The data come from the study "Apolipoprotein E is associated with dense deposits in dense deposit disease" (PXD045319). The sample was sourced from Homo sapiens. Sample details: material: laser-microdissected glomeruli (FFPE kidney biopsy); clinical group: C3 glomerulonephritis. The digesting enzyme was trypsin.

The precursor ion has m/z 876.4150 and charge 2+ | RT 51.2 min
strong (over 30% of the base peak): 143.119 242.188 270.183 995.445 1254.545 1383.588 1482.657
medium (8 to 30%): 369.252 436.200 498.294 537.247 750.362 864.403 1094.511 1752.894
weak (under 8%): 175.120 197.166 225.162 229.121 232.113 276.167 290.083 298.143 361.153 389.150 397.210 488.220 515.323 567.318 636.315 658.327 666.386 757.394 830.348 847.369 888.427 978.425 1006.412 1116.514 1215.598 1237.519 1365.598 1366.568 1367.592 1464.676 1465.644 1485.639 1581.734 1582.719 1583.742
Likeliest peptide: [+57.0215]-LVVEC[+57.0215]VMNNVTC[+57.0215]TR
Probability correct: 0.85
Modified residues: carbamidomethylation on the N-terminus, carbamidomethylation on C5 and carbamidomethylation on C12
Molecular formula: C70H122N22O24S3
Error: -0.6 ppm
Matched intensity: 92%
Bond coverage: 13 of 13
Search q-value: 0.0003
Stretches of unproven order: none
Matched peaks:
- y1 +R, 175.120
- y2 +T, 276.167
- y3 +C[+57.0215], 436.200
- y4 +T, 537.247
- y5 +V, 636.315
- y6 +N, 750.362
- y7 +N, 864.403
- y8 +M, 995.445
- y9 +V, 1094.511
- y10 +C[+57.0215], 1254.545
- y11 +E, 1383.588
- y12 +V, 1482.657
- y13 +V, 1581.734
- b2 +[+57.0215]-LV, 270.183
- b3 +V, 369.252
- b4 +E, 498.294
- b5 +C[+57.0215], 658.327
- b6 +V, 757.394
- b7 +M, 888.427
- b9 +NN, 1116.514
- b10 +V, 1215.598
- y7-NH3, 847.369
- y8-NH3, 978.425
- y10-NH3, 1237.519
- y11-NH3, 1366.568
- y12-NH3, 1465.644
- a1, 143.119
- a2, 242.188
- internal VE, 229.121
- internal EC[+57.0215], 290.083
- internal VTC[+57.0215], 361.153
- internal VEC[+57.0215], 389.150
- internal VVEC[+57.0215], 488.220